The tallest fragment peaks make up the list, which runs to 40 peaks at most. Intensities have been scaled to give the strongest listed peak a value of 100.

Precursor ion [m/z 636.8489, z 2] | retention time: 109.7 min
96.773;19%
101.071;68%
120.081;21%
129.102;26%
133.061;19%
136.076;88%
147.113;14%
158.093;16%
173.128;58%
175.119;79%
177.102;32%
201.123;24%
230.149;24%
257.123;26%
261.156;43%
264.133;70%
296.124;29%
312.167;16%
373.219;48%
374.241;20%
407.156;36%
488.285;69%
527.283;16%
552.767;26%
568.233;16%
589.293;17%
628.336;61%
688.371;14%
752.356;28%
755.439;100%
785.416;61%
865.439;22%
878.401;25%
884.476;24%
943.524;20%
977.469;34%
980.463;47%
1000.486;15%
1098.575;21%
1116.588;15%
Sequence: RLELASDLAER
Match confidence: 0.90
Not ruled out: none in contention
Modified residues: none; Formula: C53H93N17O19; Theoretical neutral mass: 1271.6834 Da; Explained intensity: 23%; Cleavages seen: 3 of 10; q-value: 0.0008; Order not shown by the fragments: L2-D7, L8-E10
Assignments: y1 = 175.119; y4 = 488.285; y10 = 1116.588; b7 = 785.416; b10 = 1098.575; y1-17 = 158.093; prec-17^2+ = 628.336

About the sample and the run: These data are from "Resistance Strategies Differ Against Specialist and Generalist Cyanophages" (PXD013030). The sample: organism: Synechococcus; treatment: cyanophage infection. enzyme=trypsin. The fragmentation method was HCD, and the measurements were made on Q Exactive.